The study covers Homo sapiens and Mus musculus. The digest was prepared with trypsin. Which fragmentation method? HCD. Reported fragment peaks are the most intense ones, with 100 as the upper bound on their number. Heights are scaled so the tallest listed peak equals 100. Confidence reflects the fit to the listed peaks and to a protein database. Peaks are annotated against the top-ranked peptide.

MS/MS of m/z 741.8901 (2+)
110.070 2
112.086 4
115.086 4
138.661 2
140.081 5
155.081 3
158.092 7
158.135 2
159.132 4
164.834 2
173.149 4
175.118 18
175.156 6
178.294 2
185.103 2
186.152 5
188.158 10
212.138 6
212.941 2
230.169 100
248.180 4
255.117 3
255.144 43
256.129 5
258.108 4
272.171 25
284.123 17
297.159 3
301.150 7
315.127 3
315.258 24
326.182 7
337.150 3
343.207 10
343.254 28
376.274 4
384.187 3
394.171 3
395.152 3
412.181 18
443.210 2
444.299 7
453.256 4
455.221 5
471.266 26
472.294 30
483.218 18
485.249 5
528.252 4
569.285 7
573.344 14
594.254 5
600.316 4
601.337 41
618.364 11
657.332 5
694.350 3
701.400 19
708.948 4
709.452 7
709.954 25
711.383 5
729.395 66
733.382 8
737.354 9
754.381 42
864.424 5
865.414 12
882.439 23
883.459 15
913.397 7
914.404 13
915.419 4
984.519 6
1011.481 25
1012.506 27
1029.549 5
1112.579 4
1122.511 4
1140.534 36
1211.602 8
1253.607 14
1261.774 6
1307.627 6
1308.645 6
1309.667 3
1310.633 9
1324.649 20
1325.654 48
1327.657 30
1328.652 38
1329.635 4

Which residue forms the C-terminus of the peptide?
Arginine (R).

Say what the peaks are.
175.118: y1 | 272.171: y2 | 343.207: y3 | 471.266: y4 | 657.332: y6 | 754.381: y7 | 882.439: y8 | 1011.481: y9 | 343.254: b1 | 472.294: b2 | 601.337: b3 | 729.395: b4 | 1012.506: b7 | 1211.602: b9 | 158.092: y1-NH3 | 255.144: y2-NH3 | 326.182: y3-NH3 | 453.256: y4-H2O | 737.354: y7-NH3 | 864.424: y8-H2O | 865.414: y8-NH3 | 1122.511: y10-H2O | 711.383: b4-H2O | 315.258: a1 | 444.299: a2 | 573.344: a3 | 701.400: a4 | 984.519: a7 | 733.382: prec-NH3(2+) | 155.081: int. PG | 258.108: int. EQ | 284.123: int. PGE | 315.127: int. GEQ | 412.181: int. EQPG | 483.218: int. PGEQA | 112.086: imm. R-NH3 | 230.169: intact tag

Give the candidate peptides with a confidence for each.
1. [TMT6plex]-LEEQPGEQAPR (very strong, 99%)

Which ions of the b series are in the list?
b1, b2, b3, b4, b7 and b9.